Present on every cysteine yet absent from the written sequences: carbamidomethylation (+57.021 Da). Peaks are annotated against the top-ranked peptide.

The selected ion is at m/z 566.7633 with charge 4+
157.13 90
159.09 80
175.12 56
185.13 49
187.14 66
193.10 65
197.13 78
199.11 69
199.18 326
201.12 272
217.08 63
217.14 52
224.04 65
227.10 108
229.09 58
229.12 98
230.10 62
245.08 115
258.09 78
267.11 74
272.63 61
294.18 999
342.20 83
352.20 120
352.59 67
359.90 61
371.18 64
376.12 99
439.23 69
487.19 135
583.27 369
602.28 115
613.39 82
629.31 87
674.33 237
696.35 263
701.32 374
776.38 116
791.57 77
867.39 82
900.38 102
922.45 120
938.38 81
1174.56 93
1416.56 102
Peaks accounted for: 294.18 y2; 701.32 b6; 487.19 internal HSFD; 352.20 b3; 776.38 y6; 197.13 b2-H2O; 439.23 b4; 187.14 a2; 371.18 internal PCI
Possible identities: {"TIHSFDPCIACSVHVMDFK": 0.90}
Theoretical neutral mass: 2263.0224 Da
Precursor error: +0.7 ppm
Matched intensity: 34%
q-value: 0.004
Measured neutral mass: 2263.024 Da

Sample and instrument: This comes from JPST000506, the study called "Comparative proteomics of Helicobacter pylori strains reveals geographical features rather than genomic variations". Conditions of this sample: organism: Helicobacter pylori. The peptides result from digestion with trypsin.